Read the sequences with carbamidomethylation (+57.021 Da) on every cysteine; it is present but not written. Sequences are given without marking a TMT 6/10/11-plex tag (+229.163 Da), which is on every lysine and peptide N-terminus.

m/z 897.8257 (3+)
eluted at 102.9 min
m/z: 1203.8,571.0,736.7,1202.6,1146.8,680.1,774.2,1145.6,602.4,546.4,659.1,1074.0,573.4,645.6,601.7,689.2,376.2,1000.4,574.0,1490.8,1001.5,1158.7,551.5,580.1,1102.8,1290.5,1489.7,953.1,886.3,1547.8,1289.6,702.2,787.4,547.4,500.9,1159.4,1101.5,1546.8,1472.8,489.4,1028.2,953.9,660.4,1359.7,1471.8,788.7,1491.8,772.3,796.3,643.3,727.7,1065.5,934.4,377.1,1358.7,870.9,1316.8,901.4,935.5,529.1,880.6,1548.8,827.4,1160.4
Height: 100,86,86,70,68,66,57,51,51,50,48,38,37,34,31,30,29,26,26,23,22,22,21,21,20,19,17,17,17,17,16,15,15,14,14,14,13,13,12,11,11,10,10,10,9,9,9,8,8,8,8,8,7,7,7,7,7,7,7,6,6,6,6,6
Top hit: NWIEEVTGMSIGPNFQLGLK - firm
Mods: only the fixed ones | Chemical formula: C117[13C]8H197N27[15N]2O34S | Theoretical neutral mass: 2690.4508 Da | Precursor error: +1.7 ppm | Backbone bonds with an ion: 14 of 19 | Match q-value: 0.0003 | Protein: Calponin-3 (CNN3, Q15417) | Neutral mass: 2690.455 Da | Order not fixed by the main ion series: N1-I3, G8-M9, P13-N14, Q16-L17
Annotated peaks: 376.2 = y1, 489.4 = y2, 546.4 = y3, 787.4 = y5, 934.4 = y6, 1145.6 = y8, 573.4 = y8^2, 1202.6 = y9, 702.2 = y11^2, 796.3 = y13^2, 643.3 = b3, 772.3 = b4, 901.4 = b5, 1000.4 = b6, 500.9 = b6^2, 1101.5 = b7, 1289.6 = b9, 689.2 = b10^2, 1489.7 = b11, 1546.8 = b12, 774.2 = b12^2, 953.1 = b15^2, 1074.0 = b17^2, 529.1 = y3-NH3, 1358.7 = b10-H2O, 1471.8 = b11-H2O, 1158.7 = b19^2 or b8, 377.1 = y1 13C, 547.4 = y3 13C

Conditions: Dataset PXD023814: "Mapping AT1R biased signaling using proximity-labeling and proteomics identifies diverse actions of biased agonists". Taxon: Homo sapiens. Experimental condition: material: cells (streptavidin-enriched proximity-labeled proteins); genotype: doxycycline-inducible AT1R-APEX overexpression; extract: biotin-streptavidin enrichment; method: TMT multiplexed labeling, Orbitrap. Proteins were cut into peptides with trypsin. MS/MS fragmentation: CID. Fragment m/z values are accurate only to about 0.5.